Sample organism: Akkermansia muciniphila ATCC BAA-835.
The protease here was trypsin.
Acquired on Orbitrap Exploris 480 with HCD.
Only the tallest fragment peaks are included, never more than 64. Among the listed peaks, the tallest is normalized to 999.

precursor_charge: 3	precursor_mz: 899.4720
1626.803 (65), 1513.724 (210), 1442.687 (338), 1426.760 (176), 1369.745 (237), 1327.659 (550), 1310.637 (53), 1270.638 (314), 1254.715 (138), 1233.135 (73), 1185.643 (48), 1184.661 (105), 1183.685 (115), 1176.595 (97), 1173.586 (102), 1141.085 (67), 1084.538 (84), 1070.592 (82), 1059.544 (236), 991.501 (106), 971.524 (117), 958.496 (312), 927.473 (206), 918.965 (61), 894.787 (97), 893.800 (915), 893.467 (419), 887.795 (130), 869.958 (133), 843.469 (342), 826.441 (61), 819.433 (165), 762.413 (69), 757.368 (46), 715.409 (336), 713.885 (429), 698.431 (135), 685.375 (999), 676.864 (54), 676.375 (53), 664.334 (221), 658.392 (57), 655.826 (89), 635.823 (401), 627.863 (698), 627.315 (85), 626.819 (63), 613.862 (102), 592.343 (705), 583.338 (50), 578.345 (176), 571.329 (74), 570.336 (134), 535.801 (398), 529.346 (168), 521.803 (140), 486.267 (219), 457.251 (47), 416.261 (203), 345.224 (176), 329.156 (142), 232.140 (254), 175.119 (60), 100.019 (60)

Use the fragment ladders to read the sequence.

At charge 3+, a precursor m/z of 899.4720 gives a neutral mass of 2695.394 Da.

For the y series, read from the C-terminus and start from water plus a proton (19.018):
y1 175.119: +156.101 = R
y2 232.140: +57.021 = G
y3 345.224: +113.084 = L/I
y4 416.261: +71.037 = A
y5 529.346: +113.085 = L/I
y6 658.392: +129.046 = E
y7 715.409: +57.017 = G
y8 843.469: +128.060 = Q
y9 958.496: +115.027 = D
y10 1059.544: +101.048 = T
y11 1173.586: +114.042 = N
y12 1270.638: +97.052 = P
y13 1327.659: +57.021 = G
y14 1442.687: +115.028 = D
y15 1513.724: +71.037 = A
y16 1626.803: +113.079 = L/I
Step from the final y ion to the whole peptide (MH+): 1069.60 = an unassigned stretch

b series, reading in from the N-terminus, initial value a proton (1.007):
b? 329.156: +328.149 = an unassigned stretch
b? 457.251: +128.095 = K
b? 570.336: +113.085 = L/I
b? 698.431: +128.095 = K
b? 971.524: +273.093 = a mass that would fit S + W
b? 1070.592: +99.068 = V
b? 1183.685: +113.093 = L/I
b? 1254.715: +71.030 = A
b? 1369.745: +115.030 = D
b? 1426.760: +57.015 = G

These singly charged ions give only part of the sequence: [gap 328.149]KLK[gap 273.093]VLADGPNTDQGELALGR. Mass does not tell L from I, so L stands for either.

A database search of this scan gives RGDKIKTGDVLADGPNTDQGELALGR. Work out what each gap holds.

RGD accounts for the 328.149 gap (calc. 328.150).
TGD accounts for the 273.093 gap (calc. 273.096).
Total: 2695.389 Da calculated, 2695.394 Da from the precursor.

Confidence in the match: 0.99
Matched peaks:
- 685.375: b(13)^2
- 893.800: precursor-NH3^3
- 592.343: b(11)^2
- 627.863: b(12)^2
- 1327.659: y(13)
- 713.885: b(14)^2
- 893.467: precursor-H2O^3
- 635.823: y(12)^2
- 535.801: b(10)^2
- 843.469: y(8)
- 1442.687: y(14)
- 715.409: y(7)
- 1270.638: y(12)
- 958.496: y(9)
- 232.140: y(2)
- 1369.745: b(13)
- 1059.544: y(10)
- 664.334: y(13)^2
- 486.267: b(9)^2
- 1513.724: y(15)
- 927.473: b(18)^2
- 416.261: y(4)
- 345.224: y(3)
- 1426.760: b(14)
- 529.346: y(5)
- 819.433: b(16)^2
- 329.156: b(3)
- 1254.715: b(12)
- 698.431: b(6)
- 570.336: b(5)
- 869.958: b(17)^2
- 971.524: b(9)
- 1183.685: b(11)
- 991.501: b(19)^2
- 1173.586: y(11)
- 1176.595: b(23)^2
- 655.826: y(13)-NH3^2
- 627.315: y(12)-NH3^2
- 1084.538: b(21)^2
- 1070.592: b(10)
- 1233.135: b(24)^2
- 762.413: b(15)^2
- 1141.085: b(22)^2
- 1626.803: y(16)
- 626.819: y(12)-H2O^2
- 918.965: b(18)-NH3^2
- 826.441: y(8)-NH3
- 175.119: y(1)
- 658.392: y(6)
- 676.864: b(13)-NH3^2
- 1310.637: y(13)-NH3
- 676.375: b(13)-H2O^2
- 583.338: b(11)-H2O^2
- 457.251: b(4)
- 757.368: y(15)^2